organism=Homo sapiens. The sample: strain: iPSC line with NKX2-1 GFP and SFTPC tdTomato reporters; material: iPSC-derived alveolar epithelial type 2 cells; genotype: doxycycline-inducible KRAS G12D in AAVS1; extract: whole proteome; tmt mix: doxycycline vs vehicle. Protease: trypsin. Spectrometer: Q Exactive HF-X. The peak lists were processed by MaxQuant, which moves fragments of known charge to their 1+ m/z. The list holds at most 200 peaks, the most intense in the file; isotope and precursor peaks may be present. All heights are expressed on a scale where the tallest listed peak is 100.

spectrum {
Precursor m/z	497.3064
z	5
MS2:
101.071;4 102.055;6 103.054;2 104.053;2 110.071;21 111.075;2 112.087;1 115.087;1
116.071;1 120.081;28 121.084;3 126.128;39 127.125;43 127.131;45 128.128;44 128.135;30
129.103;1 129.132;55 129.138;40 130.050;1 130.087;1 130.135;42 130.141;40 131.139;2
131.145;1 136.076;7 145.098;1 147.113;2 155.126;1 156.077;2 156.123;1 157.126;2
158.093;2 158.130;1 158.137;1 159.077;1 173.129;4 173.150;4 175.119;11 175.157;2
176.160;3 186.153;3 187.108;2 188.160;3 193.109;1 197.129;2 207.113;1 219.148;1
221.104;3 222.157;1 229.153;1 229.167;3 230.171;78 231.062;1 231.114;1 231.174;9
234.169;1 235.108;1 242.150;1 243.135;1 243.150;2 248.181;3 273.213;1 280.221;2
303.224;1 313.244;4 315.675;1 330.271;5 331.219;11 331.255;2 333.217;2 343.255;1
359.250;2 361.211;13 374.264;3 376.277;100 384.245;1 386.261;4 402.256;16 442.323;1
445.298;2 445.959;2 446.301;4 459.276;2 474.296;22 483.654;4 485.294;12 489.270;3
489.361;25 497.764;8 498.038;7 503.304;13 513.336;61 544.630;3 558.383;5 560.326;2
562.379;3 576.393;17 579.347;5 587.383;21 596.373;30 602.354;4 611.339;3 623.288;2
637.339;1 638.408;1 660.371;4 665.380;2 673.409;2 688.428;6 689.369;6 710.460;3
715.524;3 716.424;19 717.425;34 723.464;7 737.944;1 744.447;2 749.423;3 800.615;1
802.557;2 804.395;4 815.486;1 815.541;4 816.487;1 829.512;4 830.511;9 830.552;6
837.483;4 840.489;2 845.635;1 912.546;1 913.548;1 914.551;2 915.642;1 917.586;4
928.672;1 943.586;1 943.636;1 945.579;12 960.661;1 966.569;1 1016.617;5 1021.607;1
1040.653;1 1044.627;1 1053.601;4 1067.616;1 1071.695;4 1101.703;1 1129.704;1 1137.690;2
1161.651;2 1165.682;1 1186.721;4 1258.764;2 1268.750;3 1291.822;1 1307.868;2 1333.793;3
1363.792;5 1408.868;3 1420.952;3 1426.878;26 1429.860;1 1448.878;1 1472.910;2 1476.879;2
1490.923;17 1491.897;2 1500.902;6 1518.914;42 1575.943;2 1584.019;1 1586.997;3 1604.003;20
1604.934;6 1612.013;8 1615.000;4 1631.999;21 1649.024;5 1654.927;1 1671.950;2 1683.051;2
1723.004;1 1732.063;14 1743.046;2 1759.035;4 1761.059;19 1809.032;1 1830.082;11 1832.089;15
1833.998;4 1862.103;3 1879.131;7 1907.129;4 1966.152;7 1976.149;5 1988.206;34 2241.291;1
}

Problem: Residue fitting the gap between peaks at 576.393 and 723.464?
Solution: The gap equals 147.071 and corresponds to phenylalanine (F), which has a residue mass of 147.068.

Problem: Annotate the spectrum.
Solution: 376.277 y1, 230.171 cleaved tag, 129.132 reporter, 127.131 reporter, 128.128 reporter, 127.125 reporter, 1518.914 b8, 130.135 reporter, 130.141 reporter, 129.138 reporter, 126.128 reporter, 128.135 reporter, 120.081 F immonium, 489.361 y2, 474.296 y6-NH3(2+), 1631.999 b9, 1604.003 a9, 576.393 y3, 1490.923 a8, 402.256 b2, 503.304 b3, 945.579 internal DDK[+229.1629]K[+229.1629], 485.294 b3-H2O, 331.219 b1, 231.174 cleaved tag M+1, 1879.131 a11, 723.464 y4, 1500.902 b8-H2O, 689.369 b5, 830.552 internal DK[+229.1629]K[+229.1629], 1976.149 b12-H2O, 558.383 y3-H2O, 1907.129 b11, 101.071 Q immonium, 804.395 b6, 374.264 a2, 121.084 F immonium M+1, 359.250 y1-NH3, 1161.651 b7, 131.139 reporter, 303.224 a1, 131.145 reporter, 943.636 internal DK[+229.1629]K[+229.1629]L, 384.245 b2-H2O

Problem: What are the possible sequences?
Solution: [+229.1629]-TATADDK[+229.1629]K[+229.1629]LQFSLK[+229.1629]
Chance of being right: 0.99

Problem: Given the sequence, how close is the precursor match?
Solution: The theoretical m/z is 497.3068, which gives an error of -0.9 ppm.

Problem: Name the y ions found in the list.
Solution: y1, y2, y3 and y4.